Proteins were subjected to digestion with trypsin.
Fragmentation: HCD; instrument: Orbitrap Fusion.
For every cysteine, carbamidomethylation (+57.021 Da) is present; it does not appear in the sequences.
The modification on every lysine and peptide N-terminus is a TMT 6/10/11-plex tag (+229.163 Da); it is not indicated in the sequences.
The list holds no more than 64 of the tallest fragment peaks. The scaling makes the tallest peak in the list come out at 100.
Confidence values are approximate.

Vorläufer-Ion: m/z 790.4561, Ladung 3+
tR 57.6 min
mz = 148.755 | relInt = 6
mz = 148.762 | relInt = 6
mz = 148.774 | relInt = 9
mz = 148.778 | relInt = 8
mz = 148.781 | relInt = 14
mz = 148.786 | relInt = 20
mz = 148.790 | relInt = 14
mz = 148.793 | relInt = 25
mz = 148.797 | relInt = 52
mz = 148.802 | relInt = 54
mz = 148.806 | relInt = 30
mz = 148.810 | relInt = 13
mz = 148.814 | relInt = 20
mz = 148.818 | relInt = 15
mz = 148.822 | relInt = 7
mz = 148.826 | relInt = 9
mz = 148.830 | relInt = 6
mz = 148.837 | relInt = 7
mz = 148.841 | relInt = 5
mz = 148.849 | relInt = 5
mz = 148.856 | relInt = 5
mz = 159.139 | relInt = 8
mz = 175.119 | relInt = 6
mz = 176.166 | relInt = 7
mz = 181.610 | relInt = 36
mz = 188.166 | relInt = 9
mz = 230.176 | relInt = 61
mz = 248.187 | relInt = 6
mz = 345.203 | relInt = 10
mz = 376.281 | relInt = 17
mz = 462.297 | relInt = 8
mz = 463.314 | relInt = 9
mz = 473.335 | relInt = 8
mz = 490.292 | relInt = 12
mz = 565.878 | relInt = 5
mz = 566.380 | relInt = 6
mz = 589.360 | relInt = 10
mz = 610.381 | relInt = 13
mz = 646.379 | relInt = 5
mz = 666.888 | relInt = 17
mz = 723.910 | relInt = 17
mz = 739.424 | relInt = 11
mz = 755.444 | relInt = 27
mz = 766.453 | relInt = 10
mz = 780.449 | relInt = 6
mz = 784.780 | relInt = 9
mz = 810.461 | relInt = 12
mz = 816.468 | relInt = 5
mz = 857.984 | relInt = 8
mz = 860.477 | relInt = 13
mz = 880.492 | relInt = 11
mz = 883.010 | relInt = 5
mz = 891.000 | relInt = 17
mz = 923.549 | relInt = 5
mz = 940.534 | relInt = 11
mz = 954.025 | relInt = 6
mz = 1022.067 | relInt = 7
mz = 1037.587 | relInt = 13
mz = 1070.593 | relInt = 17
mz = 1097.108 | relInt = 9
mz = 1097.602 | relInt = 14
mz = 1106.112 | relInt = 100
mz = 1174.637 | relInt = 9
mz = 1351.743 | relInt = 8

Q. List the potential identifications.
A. PYVGVDKDNLAEFSK (0.99)

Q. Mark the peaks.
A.
  376.28 y1
  462.30 a2
  463.31 y2
  490.29 b2
  589.36 b3
  610.38 y3
  646.38 b4
  666.89 b8²⁺
  723.91 b9²⁺
  739.42 y4
  755.44 y9²⁺
  780.45 b10²⁺
  784.78 parent-NH3³⁺
  810.46 y5
  860.48 b6
  880.49 b12²⁺
  891.00 y12²⁺
  923.55 y6
  940.53 y13²⁺
  954.03 b13²⁺
  1022.07 y14²⁺
  1037.59 y7

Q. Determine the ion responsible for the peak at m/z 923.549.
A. The ion y6 gives the peak at m/z 923.549; it corresponds to the last 6 residues (LAEFSK), charge 1+.

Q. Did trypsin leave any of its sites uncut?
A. Yes, 1; the enzyme did not cut after K7.

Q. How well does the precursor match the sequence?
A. We calculate m/z 790.4488, so the error is +9.2 ppm.